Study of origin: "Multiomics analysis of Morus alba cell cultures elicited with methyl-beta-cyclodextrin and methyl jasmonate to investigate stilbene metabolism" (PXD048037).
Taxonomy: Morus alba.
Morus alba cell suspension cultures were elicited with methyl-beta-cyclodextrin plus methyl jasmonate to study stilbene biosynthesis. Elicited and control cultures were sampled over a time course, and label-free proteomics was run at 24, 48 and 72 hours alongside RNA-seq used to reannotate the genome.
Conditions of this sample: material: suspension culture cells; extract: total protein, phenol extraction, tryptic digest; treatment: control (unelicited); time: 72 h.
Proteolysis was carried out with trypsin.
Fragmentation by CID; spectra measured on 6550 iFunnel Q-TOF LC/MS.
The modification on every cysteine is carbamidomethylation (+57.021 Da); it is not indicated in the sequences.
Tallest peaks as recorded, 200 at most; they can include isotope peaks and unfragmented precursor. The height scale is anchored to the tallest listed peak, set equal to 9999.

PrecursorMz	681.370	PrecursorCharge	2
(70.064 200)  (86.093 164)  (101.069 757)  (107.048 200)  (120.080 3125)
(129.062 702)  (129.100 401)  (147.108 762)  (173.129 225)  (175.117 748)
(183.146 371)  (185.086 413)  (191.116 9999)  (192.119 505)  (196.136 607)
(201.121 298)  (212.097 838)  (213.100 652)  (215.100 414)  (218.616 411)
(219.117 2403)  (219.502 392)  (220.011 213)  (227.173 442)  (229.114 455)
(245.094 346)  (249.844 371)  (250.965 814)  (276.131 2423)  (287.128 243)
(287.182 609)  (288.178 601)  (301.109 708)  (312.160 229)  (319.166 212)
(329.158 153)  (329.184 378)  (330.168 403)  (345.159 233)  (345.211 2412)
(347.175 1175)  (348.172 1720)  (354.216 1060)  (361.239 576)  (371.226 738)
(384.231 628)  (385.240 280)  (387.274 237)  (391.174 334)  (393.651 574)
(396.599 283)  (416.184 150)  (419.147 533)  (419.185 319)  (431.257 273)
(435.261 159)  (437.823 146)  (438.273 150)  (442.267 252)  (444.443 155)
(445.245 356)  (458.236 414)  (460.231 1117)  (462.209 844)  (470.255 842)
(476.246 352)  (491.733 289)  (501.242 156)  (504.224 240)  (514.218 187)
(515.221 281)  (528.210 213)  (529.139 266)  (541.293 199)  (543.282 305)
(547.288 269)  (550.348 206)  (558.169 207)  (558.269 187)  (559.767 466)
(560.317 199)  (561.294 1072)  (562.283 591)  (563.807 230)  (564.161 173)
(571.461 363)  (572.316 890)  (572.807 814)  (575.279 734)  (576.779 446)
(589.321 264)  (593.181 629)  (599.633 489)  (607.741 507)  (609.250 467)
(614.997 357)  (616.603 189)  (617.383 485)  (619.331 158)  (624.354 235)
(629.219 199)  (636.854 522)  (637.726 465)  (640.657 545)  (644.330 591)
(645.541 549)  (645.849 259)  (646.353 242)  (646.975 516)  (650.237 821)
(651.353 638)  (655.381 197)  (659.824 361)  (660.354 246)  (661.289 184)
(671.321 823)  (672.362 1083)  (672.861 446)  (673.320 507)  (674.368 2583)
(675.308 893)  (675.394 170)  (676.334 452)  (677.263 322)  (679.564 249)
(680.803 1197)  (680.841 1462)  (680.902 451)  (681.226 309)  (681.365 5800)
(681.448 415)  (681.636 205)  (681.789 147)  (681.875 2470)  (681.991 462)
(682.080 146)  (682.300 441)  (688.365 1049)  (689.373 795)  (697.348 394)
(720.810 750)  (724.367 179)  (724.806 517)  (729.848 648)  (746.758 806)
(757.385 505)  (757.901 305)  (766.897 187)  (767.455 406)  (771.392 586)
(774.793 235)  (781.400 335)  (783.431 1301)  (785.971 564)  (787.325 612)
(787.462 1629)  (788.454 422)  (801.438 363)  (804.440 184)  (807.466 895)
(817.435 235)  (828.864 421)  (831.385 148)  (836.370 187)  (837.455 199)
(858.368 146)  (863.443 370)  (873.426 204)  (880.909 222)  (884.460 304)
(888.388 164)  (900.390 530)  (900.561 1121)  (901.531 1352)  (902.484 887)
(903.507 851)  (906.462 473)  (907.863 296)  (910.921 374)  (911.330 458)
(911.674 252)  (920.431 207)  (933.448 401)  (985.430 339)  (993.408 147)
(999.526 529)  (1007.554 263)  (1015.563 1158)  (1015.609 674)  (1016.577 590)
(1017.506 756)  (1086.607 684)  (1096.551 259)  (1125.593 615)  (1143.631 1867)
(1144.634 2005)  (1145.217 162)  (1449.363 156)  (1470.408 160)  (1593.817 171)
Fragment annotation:
345.211	y_3 +PTK
460.231	y_4 +D
561.294	y_5 +T
674.368	y_6 +L
787.462	y_7 +I
1015.563	y_9 +DL
1086.607	y_10 +A
1143.631	y_11 +G
572.316	y_11++
645.849	y_12++ +F
219.117	b_2 +AF
276.131	b_3 +G
347.175	b_4 +A
575.279	b_6 +DL
688.365	b_7 +I
801.438	b_8 +L
902.484	b_9 +T
1017.506	b_10 +D
129.100	y_1-H2O
543.282	y_5-H2O
442.267	y_8-NH3++
1125.593	y_11-H2O
563.807	y_11-NH3++
636.854	y_12-H2O++
329.158	b_4-H2O
783.431	b_8-H2O
999.526	b_10-H2O
1096.551	b_11-H2O
191.116	a_2
547.288	a_6
672.362	p-H2O++
681.365	p++
227.173	int(LI)
330.168	int(LTD)
70.064	Imm-P
120.080	Imm-F
192.119	a_2 M+1
646.353	y_12++ M+1
672.861	p-H2O++ M+1
689.373	b_7 M+1
1144.634	y_11 M+1
Shortlist: {"AFGADLILTDPTK": 0.99}
Chemical formula: C62H100N14O20
Matched intensity: 43%
Backbone bonds with an ion: 9 of 12
Measured neutral mass: 1360.725 Da
Order not fixed by the main ion series: D5-L6, P11-K13